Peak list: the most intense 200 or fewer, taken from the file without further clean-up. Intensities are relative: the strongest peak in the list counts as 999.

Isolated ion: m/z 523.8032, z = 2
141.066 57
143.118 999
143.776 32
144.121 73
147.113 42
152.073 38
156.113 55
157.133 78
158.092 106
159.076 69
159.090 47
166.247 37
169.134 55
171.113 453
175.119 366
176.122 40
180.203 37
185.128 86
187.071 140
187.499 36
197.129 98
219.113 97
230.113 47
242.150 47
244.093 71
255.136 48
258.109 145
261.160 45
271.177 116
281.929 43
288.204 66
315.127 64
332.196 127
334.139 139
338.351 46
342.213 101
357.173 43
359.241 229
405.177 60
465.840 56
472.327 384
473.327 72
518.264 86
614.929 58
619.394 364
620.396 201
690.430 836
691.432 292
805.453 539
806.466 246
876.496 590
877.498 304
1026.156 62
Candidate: GLADAFLALR
P(correct): 0.99
Molecular formula: C48H79N13O13
Mass error: -0.2 ppm
Matched intensity: 84%
Bonds covered: 8 of 9
Source protein: Ribonucleoside-diphosphate reductase (MMYC01_201209, A0A175WI11)
Organism: Madurella mycetomatis
Measured neutral mass: 1045.592 Da
Peptide ends: one end was not made by the enzyme
Interpreted peaks: 143.118 = a2, 690.430 = y6, 876.496 = y8, 805.453 = y7, 171.113 = b2, 472.327 = y4, 175.119 = y1, 619.394 = y5, 877.498 = y8 13C, 691.432 = y6 13C, 359.241 = y3, 620.396 = y5 13C, 258.109 = int. ADA, 187.071 = int. AD, 334.139 = int. DAF, 332.196 = int. AFL, 271.177 = y2-17, 158.092 = y1-17, 342.213 = y3-17, 219.113 = int. AF, 185.128 = int. LA, 157.133 = int. LA-28, 144.121 = a2 13C, 473.327 = y4 13C, 159.076 = int. AD-28, 288.204 = y2, 405.177 = int. ADAF, 242.150 = b3, 261.160 = int. FL, 176.122 = y1 13C

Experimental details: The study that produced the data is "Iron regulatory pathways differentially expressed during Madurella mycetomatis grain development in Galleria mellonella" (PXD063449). The sample under study is from Madurella mycetomatis. The sample: strain: MM55; material: mycelia; treatment: iron limitation; time: 7 days; medium: iron-deplete yeast nitrogen base with glucose and glutamine, pH 6.5; extract: SDS lysate, FASP tryptic digest. The protease here was trypsin. Peptides were fragmented with HCD and the spectra were recorded on Q Exactive.